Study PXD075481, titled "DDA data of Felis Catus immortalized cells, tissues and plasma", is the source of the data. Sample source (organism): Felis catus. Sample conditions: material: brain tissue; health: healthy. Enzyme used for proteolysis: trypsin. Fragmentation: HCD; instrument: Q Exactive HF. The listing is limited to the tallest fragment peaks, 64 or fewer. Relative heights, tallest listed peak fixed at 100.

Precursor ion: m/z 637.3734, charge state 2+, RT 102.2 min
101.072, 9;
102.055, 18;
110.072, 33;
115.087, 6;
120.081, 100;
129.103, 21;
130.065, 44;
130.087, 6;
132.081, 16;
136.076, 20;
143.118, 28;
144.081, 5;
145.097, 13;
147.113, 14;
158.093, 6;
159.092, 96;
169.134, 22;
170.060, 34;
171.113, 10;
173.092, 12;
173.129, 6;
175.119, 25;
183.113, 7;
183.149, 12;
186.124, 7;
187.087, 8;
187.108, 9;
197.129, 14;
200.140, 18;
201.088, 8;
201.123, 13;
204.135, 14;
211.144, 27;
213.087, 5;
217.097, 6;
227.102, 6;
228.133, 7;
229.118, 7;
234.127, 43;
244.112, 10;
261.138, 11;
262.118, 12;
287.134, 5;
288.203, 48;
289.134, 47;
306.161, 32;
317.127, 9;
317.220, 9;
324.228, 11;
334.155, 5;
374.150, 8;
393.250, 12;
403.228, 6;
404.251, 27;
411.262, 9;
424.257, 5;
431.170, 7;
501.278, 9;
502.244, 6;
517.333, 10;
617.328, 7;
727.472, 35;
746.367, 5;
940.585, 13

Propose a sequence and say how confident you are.
  WFGGVPLISLGK: near certain

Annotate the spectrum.
ion	m/z
imm(F)	120.081
y1-H2O	129.103
y1-NH3	130.087
y1	147.113
imm(W)	159.092
y2-H2O	186.124
y2-NH3	187.108
y2	204.135
FGG internal	262.118
a2	306.161
y3	317.220
PLI internal	324.228
b2	334.155
y4	404.251
PLIS internal	411.262
y5	517.333
y7	727.472
y10	940.585